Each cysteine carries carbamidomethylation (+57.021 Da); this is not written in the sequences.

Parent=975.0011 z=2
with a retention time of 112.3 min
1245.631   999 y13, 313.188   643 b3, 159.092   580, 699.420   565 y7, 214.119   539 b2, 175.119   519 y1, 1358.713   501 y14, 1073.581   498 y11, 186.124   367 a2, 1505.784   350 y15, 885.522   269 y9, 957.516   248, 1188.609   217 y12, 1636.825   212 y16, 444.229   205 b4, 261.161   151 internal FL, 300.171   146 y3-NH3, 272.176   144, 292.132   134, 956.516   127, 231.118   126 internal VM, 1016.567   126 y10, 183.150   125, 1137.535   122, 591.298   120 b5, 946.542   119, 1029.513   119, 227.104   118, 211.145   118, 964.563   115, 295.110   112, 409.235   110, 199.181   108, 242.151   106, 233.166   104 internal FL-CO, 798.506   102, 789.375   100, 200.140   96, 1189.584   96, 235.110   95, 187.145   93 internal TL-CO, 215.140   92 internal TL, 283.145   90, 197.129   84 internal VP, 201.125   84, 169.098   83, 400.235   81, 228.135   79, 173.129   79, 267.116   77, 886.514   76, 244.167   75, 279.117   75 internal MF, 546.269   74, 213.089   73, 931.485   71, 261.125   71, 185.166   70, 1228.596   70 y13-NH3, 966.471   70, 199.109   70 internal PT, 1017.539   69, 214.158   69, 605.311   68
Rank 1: NVVMFLGDGMSVPTLAAAR
Reliability: 99%
Modified residues: none | Bond coverage: 11 of 18 | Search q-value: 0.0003 | Observed mass: 1947.988 Da

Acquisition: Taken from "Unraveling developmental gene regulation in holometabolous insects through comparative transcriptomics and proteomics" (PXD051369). Species sampled: Bombyx mori. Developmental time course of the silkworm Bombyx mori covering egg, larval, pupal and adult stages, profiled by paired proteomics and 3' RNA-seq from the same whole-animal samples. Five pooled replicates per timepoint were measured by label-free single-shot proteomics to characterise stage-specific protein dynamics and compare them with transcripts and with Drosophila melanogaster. The sample: material: whole animal; time: pupa, day 3 post-pupation; stage: pupa. Enzyme used for proteolysis: trypsin. Instrument = Orbitrap Exploris 480; fragmentation = HCD.